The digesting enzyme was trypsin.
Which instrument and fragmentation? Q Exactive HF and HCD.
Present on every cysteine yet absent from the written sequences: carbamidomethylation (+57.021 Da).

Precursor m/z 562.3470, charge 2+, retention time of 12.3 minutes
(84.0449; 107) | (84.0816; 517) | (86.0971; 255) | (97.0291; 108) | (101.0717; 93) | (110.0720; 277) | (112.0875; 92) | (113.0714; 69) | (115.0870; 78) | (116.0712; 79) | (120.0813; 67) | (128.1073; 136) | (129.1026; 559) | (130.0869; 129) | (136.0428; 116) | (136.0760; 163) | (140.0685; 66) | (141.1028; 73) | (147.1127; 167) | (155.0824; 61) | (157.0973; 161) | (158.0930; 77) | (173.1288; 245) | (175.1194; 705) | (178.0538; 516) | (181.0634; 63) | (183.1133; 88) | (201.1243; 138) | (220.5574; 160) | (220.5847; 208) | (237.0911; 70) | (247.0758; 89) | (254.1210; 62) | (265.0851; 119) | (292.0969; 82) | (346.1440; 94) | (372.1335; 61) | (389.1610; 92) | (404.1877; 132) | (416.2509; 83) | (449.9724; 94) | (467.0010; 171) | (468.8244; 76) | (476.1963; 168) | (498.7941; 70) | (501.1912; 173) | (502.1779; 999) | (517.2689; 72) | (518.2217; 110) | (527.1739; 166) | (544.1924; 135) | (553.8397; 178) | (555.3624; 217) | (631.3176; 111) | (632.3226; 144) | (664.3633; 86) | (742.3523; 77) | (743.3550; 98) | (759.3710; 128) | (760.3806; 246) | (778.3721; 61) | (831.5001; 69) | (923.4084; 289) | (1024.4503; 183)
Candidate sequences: {"KFHRPIGLR": "probable, 90%"}
Modified residues: none | Chemical formula: C52H86N18O10 | Theoretical neutral mass: 1122.6774 Da | Error: +1.8 ppm | Explained intensity: 24% | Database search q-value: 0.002 | Residues whose order the peaks leave open: K1-R4, P5-L8
Peak identities: Imm-K-NH3 at 84.0816, Imm-L/I at 86.0971, Imm-H at 110.0720, Imm-R-NH3 at 112.0875, Imm-F at 120.0813, y1-NH3 at 158.0930, y1 at 175.1194, y7-NH3²⁺ at 416.2509, prec-NH3²⁺ at 553.8397, y5 at 555.3624, y7-NH3 at 831.5001